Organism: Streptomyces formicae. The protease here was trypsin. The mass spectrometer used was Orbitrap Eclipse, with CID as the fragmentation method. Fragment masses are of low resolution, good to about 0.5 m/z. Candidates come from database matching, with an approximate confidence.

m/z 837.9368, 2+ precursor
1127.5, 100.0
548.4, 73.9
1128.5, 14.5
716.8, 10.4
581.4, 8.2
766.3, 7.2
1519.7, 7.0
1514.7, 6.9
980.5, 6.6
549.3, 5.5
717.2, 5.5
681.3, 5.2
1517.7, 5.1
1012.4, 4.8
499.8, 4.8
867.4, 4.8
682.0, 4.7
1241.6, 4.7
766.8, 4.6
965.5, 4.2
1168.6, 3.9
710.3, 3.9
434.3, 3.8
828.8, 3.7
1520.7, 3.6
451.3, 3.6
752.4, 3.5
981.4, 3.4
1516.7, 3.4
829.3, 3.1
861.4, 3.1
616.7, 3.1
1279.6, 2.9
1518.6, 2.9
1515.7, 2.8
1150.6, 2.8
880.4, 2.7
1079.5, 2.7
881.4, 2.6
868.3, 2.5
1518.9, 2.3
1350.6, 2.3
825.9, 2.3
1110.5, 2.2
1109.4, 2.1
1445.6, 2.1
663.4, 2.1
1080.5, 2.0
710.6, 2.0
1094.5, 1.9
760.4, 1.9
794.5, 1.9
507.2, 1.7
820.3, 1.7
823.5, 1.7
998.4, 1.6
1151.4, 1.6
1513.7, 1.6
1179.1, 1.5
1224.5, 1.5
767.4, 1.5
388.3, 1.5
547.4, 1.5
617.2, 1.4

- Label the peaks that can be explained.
  451.3 -> y1 +K[TMTpro], 548.4 -> y2 +P, 663.4 -> y3 +D, 965.5 -> y6 +GNM, 1241.6 -> y8 +FE, 581.4 -> b2 +[TMTpro]-EF, 710.3 -> b3 +E, 881.4 -> b5 +GN, 1012.4 -> b6 +M, 1127.5 -> b7 +D, 1109.4 -> b7-H2O, 1110.5 -> b7-NH3, 549.3 -> y2 isotope, 1128.5 -> b7 isotope

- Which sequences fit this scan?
  * [TMTpro]-EFEGNMDPK[TMTpro] [confident]

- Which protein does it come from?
  Multifunctional 2-oxoglutarate metabolism enzyme (KY5_5413c, A0A291QFE9), residues 603 to 611.

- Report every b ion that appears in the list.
  b2, b3, b5, b6 and b7.